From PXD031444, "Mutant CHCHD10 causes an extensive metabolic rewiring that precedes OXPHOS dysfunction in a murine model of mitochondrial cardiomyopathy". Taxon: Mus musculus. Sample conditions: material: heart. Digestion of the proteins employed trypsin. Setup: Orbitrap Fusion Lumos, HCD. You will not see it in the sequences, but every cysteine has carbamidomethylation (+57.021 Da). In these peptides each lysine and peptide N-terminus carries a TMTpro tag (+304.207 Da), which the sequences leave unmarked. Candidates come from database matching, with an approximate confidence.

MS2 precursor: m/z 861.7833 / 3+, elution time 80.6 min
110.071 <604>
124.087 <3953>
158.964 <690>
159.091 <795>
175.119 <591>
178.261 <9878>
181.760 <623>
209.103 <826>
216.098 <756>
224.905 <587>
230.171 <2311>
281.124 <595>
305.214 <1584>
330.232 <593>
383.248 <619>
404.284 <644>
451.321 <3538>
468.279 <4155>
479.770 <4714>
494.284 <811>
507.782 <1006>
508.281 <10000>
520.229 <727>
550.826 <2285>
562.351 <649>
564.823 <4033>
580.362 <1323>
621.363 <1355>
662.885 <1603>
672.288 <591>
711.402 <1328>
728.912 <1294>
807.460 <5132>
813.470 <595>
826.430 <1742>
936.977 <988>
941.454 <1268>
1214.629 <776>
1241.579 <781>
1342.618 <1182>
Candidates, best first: no confident match
Precursor neutral mass: 2582.328 Da